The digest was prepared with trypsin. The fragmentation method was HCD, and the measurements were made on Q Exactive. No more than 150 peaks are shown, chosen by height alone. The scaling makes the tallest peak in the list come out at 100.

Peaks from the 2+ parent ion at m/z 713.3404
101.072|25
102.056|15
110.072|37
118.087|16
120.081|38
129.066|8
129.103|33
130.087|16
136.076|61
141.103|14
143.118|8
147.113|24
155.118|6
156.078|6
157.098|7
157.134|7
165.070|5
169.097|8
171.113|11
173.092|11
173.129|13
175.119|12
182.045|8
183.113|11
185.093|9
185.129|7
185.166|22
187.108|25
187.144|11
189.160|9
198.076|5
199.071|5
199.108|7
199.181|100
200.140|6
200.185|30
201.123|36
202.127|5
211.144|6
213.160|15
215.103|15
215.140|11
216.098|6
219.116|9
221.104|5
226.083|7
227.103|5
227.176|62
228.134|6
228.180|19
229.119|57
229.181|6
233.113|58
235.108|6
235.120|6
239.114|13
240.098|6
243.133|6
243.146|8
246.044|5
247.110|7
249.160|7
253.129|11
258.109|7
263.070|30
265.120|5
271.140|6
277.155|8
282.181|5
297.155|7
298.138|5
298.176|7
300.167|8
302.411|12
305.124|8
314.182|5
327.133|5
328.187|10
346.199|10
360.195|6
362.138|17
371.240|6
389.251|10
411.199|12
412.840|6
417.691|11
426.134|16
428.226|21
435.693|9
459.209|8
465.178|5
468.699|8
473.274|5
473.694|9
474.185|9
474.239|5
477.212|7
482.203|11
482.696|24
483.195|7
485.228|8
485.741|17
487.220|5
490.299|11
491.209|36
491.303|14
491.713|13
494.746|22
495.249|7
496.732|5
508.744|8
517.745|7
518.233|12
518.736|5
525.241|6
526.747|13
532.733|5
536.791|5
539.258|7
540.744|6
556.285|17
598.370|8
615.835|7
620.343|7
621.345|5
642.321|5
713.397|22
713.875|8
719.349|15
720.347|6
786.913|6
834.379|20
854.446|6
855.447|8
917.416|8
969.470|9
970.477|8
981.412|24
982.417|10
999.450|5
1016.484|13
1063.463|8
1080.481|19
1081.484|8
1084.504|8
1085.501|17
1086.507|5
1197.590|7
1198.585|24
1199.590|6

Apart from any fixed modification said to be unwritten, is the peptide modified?
Yes. Modification(s): a diglycine remnant of ubiquitin on K1 and oxidation on M7.

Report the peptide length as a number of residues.
11 amino acid residues.

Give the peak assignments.
| m/z | ion |
|---|---|
| 118.087 | y1 |
| 233.113 | y2 |
| 346.199 | y3 |
| 300.167 | b2 |
| 428.226 | b3 |
| 556.285 | b4 |
| 719.349 | b5 |
| 834.379 | b6 |
| 417.691 | b6^2 |
| 981.412 | b7 |
| 491.209 | b7^2 |
| 1080.481 | b8 |
| 540.744 | b8^2 |
| 215.103 | y2-H2O |
| 328.187 | y3-H2O |
| 411.199 | b3-NH3 |
| 539.258 | b4-NH3 |
| 917.416 | b7-CH4SO |
| 482.203 | b7-H2O^2 |
| 482.696 | b7-NH3^2 |
| 1016.484 | b8-CH4SO |
| 1063.463 | b8-NH3 |
| 360.195 | int. M(+15.99)VL |
| 362.138 | int. DM(+15.99)V |
| 426.134 | int. YDM(+15.99) |
| 477.212 | int. GQQY |
| 101.072 | imm. Q |
| 136.076 | imm. Y |
| 483.195 | b7-NH3^2 isotope |
| 491.713 | b7^2 isotope |
| 720.347 | b5 isotope |
| 982.417 | b7 isotope |
| 1081.484 | b8 isotope |

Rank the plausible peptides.
#1 K(+114.04)GQQYDM(+15.99)VLDV, 99%

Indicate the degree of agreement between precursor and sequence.
Theoretical m/z = 713.3376, thus error = +4.0 ppm.

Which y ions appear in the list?
y1, y2 and y3.